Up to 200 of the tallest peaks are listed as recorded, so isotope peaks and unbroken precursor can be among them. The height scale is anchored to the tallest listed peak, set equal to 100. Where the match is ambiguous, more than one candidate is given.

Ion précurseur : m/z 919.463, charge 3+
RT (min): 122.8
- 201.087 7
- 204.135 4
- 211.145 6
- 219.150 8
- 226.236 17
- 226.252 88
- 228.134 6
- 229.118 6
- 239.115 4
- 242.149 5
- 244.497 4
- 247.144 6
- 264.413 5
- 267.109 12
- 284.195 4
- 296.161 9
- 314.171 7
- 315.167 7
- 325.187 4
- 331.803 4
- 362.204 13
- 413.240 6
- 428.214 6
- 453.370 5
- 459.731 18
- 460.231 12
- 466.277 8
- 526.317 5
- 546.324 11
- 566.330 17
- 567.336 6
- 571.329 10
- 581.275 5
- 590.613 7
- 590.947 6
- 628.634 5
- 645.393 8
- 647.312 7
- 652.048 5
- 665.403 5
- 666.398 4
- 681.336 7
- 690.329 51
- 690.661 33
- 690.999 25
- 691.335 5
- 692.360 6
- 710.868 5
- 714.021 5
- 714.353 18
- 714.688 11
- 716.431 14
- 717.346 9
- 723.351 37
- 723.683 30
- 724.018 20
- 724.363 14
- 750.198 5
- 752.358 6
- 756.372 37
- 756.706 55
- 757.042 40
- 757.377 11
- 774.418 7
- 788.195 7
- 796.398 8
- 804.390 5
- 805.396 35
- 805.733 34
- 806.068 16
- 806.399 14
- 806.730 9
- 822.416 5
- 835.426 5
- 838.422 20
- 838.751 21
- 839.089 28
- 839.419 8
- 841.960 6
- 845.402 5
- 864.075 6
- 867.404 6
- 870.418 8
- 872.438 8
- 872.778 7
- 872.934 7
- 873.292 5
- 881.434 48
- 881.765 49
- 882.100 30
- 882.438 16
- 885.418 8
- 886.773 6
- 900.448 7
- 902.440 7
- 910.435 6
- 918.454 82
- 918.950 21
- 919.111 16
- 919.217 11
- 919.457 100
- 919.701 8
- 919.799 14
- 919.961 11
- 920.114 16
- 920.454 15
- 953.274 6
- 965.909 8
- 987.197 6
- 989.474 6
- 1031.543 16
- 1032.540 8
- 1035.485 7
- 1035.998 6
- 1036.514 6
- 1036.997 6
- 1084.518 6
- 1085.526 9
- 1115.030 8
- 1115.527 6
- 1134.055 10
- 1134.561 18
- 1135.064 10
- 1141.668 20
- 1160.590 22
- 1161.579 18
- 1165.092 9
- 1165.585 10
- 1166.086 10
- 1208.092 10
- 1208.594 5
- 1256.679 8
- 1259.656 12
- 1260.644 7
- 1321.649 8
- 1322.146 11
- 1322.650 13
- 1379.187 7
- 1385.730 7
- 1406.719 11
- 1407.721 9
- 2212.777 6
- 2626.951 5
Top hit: (+42.01)-ASLNPFDLLGDDAEDPSQLAVALSQK
Conf.: 0.90
Other contenders: n/a
Elemental formula: C120H190N30O44
Calculated mass: 2755.3552 Da
Matched intensity: 14%
Bonds covered: 11 of 25
Protein's organism: Arabidopsis thaliana
Order not fixed by the main ion series: A1-S2, P5-L8, L9-A13, P16-L19, A22-L23, S24-K26
Ions assigned: 362.20 = y3, 546.32 = y5, 645.39 = y6, 716.43 = y7, 1141.67 = y11, 571.33 = y11++, 1256.68 = y12, 1385.73 = y13, 1165.09 = y22++, 201.09 = b2, 314.17 = b3, 428.21 = b4, 900.45 = b8, 296.16 = b3-H2O, 919.46 = parent+++, 919.80 = parent+++ isotope, 1165.59 = y22++ isotope, 1166.09 = y22++ 2nd isotope

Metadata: Species: Arabidopsis thaliana. The sample: strain: Col-0; genotype: wild type; material: shoot; treatment: abscisic acid (ABA); dose: 50 µM; time: 90 min; extract: phosphopeptide enrichment (HAMMOC). Digestion: trypsin. Acquired on Q Exactive with HCD.